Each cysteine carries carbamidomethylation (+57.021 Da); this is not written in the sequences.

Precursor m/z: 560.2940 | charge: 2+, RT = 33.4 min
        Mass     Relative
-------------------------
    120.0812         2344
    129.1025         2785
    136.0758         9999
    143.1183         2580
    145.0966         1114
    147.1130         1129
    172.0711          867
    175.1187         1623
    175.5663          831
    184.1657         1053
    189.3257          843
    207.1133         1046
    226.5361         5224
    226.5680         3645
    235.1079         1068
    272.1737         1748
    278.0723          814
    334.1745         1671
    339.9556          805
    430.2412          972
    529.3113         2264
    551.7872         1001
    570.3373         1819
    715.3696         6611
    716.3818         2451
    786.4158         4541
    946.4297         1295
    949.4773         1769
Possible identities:
  GLYAGEVGTPR (confidence 99%)
Mods: none | Elemental formula: C49H78N14O16 | Theoretical neutral mass: 1118.5720 Da | Error: +1.3 ppm | Share of listed intensity explained: 58% | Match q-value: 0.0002 | Protein: NodB homology domain-containing protein (FOMPIDRAFT_137494, S8E794) | Neutral mass: 1118.573 Da | Residues the ladder does not order: G1-L2, G5-E6, G8-T9
Peaks accounted for:
mz,ion
175.1187,y1
272.1737,y2
430.2412,y4
529.3113,y5
715.3696,y7
786.4158,y8
949.4773,y9
334.1745,b3
143.1183,a2
551.7872,prec-17(2+)
207.1133,int(YA-28)
235.1079,int(YA)
136.0758,Y immonium

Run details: Source species: Fomitopsis pinicola. Protease: trypsin. Instrument used: Orbitrap Exploris 480.